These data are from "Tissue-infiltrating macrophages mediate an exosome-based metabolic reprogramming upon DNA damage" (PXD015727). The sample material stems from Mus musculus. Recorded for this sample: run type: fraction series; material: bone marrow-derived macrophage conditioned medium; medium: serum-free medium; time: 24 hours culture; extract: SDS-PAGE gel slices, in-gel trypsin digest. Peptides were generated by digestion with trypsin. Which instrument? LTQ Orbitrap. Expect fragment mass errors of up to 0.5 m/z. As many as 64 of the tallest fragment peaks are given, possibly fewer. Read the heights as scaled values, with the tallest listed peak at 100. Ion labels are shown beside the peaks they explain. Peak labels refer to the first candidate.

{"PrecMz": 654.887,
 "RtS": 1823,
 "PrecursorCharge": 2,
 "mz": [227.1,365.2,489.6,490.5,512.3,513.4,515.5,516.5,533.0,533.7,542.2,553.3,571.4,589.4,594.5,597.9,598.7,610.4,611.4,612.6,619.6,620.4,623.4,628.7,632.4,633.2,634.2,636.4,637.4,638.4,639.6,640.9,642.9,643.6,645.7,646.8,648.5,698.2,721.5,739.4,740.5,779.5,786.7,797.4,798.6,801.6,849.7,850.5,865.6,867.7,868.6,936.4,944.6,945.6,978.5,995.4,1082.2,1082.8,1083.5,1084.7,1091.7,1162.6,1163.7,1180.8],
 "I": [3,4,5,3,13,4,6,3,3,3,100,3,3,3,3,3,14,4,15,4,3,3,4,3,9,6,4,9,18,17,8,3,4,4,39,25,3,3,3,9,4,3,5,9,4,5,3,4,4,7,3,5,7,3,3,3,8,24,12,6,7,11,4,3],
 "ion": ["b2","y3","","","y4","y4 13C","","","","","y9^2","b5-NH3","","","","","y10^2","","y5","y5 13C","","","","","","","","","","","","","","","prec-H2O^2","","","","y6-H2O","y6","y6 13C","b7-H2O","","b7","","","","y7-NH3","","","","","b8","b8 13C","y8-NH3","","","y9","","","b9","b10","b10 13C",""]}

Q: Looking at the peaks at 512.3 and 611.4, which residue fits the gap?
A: The distance between the peaks is 99.1, which fits the residue mass of valine (V), 99.1.

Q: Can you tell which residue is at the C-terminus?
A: That is lysine (K).

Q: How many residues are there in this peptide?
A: A total of 11 residues.

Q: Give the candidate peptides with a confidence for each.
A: LISQQKVFFAK (99%)